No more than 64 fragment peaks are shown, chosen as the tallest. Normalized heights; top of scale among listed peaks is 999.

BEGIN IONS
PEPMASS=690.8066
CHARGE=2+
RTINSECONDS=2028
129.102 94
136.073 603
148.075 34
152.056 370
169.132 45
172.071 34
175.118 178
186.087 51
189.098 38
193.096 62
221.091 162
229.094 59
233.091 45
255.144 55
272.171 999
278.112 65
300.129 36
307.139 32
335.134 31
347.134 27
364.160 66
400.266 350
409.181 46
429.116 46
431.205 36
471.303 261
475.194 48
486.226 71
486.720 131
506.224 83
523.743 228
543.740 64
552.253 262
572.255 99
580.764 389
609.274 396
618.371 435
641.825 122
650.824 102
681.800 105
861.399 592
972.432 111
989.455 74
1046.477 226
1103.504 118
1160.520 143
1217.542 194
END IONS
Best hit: YGGGGQY(ph)FAKPR (confidence 99%)
Theoretical neutral mass: 1379.6024 Da
Share of listed intensity explained: 77%
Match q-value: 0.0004
From protein: Heterogeneous nuclear ribonucleoprotein A1 (HNRNPA1, P09651)
Location: 341-352
Protein's organism: Homo sapiens
Neutral mass: 1379.599 Da
Peptide ends: one end was not made by the enzyme
What each peak is: 172.071 (internal GGG) | 175.118 (y1) | 186.087 (internal GQ) | 193.096 (a2) | 221.091 (b2) | 229.094 (internal GGGG) | 255.144 (y2-NH3) | 272.171 (y2) | 278.112 (b3) | 300.129 (internal GGGQ) | 307.139 (a4) | 335.134 (b4) | 400.266 (y3) | 429.116 (internal GQY(ph)) | 431.205 (y6 2+) | 471.303 (y4) | 486.720 (y7-NH3 2+) | 523.743 (y8 2+) | 543.740 (y9-NH3 2+) | 552.253 (y9 2+) | 572.255 (y10-NH3 2+) | 580.764 (y10 2+) | 609.274 (y11 2+) | 618.371 (y5) | 681.800 (precursor-H2O 2+) | 861.399 (y6) | 972.432 (y7-NH3) | 989.455 (y7) | 1046.477 (y8) | 1103.504 (y9) | 1160.520 (y10) | 1217.542 (y11)

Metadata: Sample from Homo sapiens. Recorded for this sample: material: cancer cell line. Peptides were generated by digestion with trypsin. The instrument was Q Exactive Plus.